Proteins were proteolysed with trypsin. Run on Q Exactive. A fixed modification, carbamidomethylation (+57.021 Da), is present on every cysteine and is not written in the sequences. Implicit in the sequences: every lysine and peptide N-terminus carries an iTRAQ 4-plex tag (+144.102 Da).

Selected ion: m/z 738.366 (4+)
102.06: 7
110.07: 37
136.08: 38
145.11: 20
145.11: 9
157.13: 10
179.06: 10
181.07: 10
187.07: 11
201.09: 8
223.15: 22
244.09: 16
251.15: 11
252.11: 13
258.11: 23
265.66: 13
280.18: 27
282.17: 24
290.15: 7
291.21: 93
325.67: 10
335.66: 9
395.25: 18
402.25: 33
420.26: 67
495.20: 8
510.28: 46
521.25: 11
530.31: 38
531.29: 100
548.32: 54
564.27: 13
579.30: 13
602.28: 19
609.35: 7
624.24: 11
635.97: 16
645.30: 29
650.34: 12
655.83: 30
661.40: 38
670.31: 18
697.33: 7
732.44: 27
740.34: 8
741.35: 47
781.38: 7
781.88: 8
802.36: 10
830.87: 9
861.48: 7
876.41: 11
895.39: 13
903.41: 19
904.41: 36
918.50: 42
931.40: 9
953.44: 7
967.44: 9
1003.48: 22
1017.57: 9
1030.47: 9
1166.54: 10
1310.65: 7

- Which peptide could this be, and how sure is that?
  HIDCAYVYHNENEVGEAIKEK
Confidence: 0.90

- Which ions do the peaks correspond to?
  immonium E = 102.06, immonium H = 110.07, immonium Y = 136.08, GEA internal = 258.11, b1 = 282.17, y1 = 291.21, b4 2+ = 335.66, b2 = 395.25, y2-H2O = 402.25, y2 = 420.26, HNEN internal = 495.20, b3 = 510.28, b4 = 670.31, b5 = 741.35, b12 2+ = 830.87, a6 = 876.41, b13 2+ = 895.39, b6 = 904.41, b7 = 1003.48, b8 = 1166.54

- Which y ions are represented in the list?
  y1 and y2.

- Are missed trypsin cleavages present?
  Yes: after K19 (1 in all).